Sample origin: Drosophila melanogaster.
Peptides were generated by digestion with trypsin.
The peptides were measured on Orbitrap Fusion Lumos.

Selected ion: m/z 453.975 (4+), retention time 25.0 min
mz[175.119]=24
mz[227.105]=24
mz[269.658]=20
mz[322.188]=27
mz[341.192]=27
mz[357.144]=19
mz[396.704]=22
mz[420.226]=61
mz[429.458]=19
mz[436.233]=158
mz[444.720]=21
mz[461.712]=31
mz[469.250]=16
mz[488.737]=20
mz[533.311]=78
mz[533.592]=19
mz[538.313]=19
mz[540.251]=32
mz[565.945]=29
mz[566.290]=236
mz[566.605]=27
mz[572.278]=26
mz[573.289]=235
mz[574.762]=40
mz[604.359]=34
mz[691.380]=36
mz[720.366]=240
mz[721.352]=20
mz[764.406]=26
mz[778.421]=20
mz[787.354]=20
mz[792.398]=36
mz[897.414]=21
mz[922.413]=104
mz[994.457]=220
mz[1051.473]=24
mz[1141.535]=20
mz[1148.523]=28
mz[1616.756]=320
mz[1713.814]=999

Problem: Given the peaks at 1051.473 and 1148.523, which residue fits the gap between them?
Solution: Peak-to-peak difference 97.050; matches proline (P), residue mass 97.053.

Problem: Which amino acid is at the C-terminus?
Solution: R = arginine.

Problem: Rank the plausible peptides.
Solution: VPSRPQPESDFHNFR (confidence 99%)

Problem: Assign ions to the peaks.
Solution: 175.119 y1, 227.105 internal PE, 322.188 y2, 341.192 internal PSR, 436.233 y3, 461.712 y7^2, 469.250 internal SRPQ, 573.289 y4, 574.762 y9^2, 720.366 y5, 922.413 y7, 1051.473 y8, 1148.523 y9, 1616.756 y13, 1713.814 y14

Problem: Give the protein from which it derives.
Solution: RE18101p (vir-1, Q8SZ36), residues 35 to 49.

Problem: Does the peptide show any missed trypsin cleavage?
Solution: Missed cleavages: none.